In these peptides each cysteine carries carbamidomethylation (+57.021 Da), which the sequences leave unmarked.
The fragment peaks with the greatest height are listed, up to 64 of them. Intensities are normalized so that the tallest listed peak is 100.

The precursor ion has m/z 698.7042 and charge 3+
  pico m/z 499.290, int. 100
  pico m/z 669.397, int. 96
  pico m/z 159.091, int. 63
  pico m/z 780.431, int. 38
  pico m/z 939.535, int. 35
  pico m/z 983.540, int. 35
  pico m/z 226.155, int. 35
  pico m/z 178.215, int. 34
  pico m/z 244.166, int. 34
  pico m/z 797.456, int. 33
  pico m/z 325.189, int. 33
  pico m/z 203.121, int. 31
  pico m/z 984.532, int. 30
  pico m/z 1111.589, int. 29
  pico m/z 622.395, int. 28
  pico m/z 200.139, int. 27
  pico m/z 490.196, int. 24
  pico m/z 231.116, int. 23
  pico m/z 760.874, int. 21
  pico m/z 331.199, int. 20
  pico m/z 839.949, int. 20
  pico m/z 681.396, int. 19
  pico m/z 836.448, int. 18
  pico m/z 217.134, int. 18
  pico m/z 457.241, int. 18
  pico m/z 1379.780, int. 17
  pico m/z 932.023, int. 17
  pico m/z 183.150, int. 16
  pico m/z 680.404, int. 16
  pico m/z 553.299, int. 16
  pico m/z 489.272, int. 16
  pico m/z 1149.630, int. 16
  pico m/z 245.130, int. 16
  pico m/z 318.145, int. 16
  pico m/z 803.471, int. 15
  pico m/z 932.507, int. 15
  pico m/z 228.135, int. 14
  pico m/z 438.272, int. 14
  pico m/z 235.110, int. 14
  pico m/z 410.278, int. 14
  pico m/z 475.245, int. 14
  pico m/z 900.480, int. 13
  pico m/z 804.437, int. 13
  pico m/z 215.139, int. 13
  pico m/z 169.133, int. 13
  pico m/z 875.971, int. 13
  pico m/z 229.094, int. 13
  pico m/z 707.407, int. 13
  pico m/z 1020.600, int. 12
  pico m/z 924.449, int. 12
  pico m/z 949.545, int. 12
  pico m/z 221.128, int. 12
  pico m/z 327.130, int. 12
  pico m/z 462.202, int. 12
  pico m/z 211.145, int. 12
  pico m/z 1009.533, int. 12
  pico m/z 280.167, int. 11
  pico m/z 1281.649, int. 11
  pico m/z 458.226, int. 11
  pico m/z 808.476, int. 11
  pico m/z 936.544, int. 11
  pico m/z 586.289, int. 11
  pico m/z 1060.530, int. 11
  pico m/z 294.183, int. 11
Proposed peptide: GDPGYPKPISVWQGIPASPK
Confidence: 90%
Other possibilities: none found
Modified residues: none | Elemental formula: C98H148N24O27 | Share of listed intensity explained: 45% | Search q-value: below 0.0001 | Source protein: Matrix metalloproteinase-15 (MMP15, P51511) | Organism: Homo sapiens | Neutral mass: 2093.091 Da
Marked peaks: y5 at 499.29; y7 at 669.40; immonium W at 159.09; y8-NH3 at 780.43; y9 at 983.54; y2-H2O at 226.16; y2 at 244.17; y8 at 797.46; b11 at 1111.59; internal PKPISV at 622.40; b5 at 490.20; y3 at 331.20; y13-H2O++ at 681.40; y13 at 1379.78; internal PGY at 318.15; y16-NH3++ at 875.97; b4 at 327.13; a5 at 462.20

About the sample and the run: Taxonomy: Homo sapiens. Cleavage enzyme: trypsin. What were the spectra measured on? Orbitrap Fusion Lumos.